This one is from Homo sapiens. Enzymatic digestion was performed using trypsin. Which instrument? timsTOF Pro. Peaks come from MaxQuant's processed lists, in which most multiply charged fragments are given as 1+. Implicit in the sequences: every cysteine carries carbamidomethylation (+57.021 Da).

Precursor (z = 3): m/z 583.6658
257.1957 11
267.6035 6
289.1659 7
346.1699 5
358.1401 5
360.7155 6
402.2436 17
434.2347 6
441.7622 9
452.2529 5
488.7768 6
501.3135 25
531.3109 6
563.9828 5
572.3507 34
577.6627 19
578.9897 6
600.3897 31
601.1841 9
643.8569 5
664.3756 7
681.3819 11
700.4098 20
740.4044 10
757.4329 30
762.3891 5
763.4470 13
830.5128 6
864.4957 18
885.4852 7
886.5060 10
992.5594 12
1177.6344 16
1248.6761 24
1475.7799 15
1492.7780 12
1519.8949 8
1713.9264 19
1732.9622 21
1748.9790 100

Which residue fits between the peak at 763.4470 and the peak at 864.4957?
Observed 101.0487, residue mass 101.0477, matched to threonine (T).

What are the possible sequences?
  KKPFVYTQGQAVLNR (99%)

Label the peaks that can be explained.
289.1659: y2 +NR | 402.2436: y3 +L | 572.3507: y5 +AV | 700.4098: y6 +Q | 757.4329: y7 +G | 885.4852: y8 +Q | 1492.7780: y13 | 257.1957: b2 +KK | 501.3135: b4 +PF | 600.3897: b5 +V | 763.4470: b6 +Y | 864.4957: b7 +T | 992.5594: b8 +Q | 1177.6344: b10 +GQ | 1248.6761: b11 +A | 740.4044: y7-NH3 | 1475.7799: y13-NH3 | 577.6627: p-H2O+++ | 1748.9790: p